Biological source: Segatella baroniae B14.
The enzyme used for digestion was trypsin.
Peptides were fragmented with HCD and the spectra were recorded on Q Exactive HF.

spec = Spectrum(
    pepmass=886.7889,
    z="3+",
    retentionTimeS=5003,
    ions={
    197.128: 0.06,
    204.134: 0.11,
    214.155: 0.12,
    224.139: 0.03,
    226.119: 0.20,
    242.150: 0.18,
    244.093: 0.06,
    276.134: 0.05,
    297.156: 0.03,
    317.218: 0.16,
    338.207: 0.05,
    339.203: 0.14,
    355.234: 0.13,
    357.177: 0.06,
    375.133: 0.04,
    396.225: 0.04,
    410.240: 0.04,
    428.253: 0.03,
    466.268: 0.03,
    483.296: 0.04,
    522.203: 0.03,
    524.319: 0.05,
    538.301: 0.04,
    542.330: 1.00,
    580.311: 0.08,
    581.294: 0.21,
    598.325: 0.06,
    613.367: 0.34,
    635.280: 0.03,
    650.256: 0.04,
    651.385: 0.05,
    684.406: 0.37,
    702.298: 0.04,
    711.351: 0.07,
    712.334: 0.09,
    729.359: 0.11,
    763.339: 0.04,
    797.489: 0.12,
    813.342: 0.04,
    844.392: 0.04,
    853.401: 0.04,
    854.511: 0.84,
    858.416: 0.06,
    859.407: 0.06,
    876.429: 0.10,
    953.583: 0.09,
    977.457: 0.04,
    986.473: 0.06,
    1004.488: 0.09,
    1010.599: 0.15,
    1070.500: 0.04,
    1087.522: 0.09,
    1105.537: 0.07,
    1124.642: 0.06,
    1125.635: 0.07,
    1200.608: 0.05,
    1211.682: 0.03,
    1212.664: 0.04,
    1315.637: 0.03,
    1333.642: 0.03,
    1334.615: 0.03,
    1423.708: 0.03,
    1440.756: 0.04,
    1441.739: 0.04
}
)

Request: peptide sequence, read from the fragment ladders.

At charge 3+, a precursor m/z of 886.7889 gives a neutral mass of 2657.345 Da.

Series: y; read from: C-terminus; start: water plus a proton (19.018):
y2 204.134: +185.116 = tentatively G + K, order unknown
y3 317.218: +113.084 = L/I
y5 542.330: +225.112 = tentatively P + Q, order unknown
y6 613.367: +71.037 = A
y7 684.406: +71.039 = A
y8 797.489: +113.083 = L/I
y9 854.511: +57.022 = G
y10 953.583: +99.072 = V
y11 1010.599: +57.016 = G
y12 1124.642: +114.043 = N
y13 1211.682: +87.040 = S
y15 1440.756: +229.074 = tentatively D + N, order unknown
Gap from the last y ion to MH+: 1217.60 = unidentified residues

b ladder (N-terminus first), start = proton (1.007):
b2 242.150: +241.143 = tentatively L/I + Q, order unknown
b3 355.234: +113.084 = L/I
b4 483.296: +128.062 = Q
b5 598.325: +115.029 = D
b6 729.359: +131.034 = M
b7 876.429: +147.070 = F
b8 1004.488: +128.059 = Q
b9 1105.537: +101.049 = T
b11 1333.642: +228.105 = tentatively D + L/I, or E + V, or M + P, or N + N, order unknown

Between the cleavages of b 1105.537 and y 1440.756, by the precursor mass: 113.07 = L/I
Between the cleavages of b 1333.642 and y 1440.756, by the precursor mass: 115.04 = D
Between the cleavages of b 1333.642 and y 1211.682, by the precursor mass: 114.04 = N

Reading, N- to C-terminus: <241.143>LQDMFQTLDNSNGVGLAA<225.112>L<185.116> (unresolved stretches are given as masses). L is written for L/I.

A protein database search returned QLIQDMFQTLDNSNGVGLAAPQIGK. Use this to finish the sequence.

241.143 = QL (calculated 241.143)
225.112 = PQ (calculated 225.111)
185.116 = GK (calculated 185.116)
The whole peptide comes to 2657.348 Da, against 2657.345 measured.

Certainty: near certain, 99%
Fragment annotation: y5 (542.33) | y9 (854.51) | y7 (684.41) | y6 (613.37) | b5-NH3 (581.29) | internal-PQ (226.12) | b2 (242.15) | y3 (317.22) | y11 (1010.60) | internal-PQI (339.20) | b3 (355.23) | y8 (797.49) | a2 (214.16) | y2 (204.13) | b6 (729.36) | b7 (876.43) | y10 (953.58) | b6-NH3 (712.33) | b8 (1004.49) | b9-H2O (1087.52) | b5-H2O (580.31) | b6-H2O (711.35) | b9 (1105.54) | b7-NH3 (859.41) | y12 (1124.64) | b7-H2O (858.42) | internal-IQD (357.18) | b5 (598.33) | b8-H2O (986.47) | internal-QD (244.09) | b3-NH3 (338.21) | b10-H2O (1200.61) | internal-FQ (276.13) | y15 (1440.76) | b4 (483.30) | internal-PQIG (396.23) | internal-APQI (410.24) | internal-QDM (375.13) | b11 (1333.64) | b11-H2O (1315.64) | internal-QDMF (522.20) | b2-H2O (224.14) | y13 (1211.68) | y15-NH3 (1423.71) | internal-APQ (297.16) | b4-NH3 (466.27) | y4-NH3 (428.25)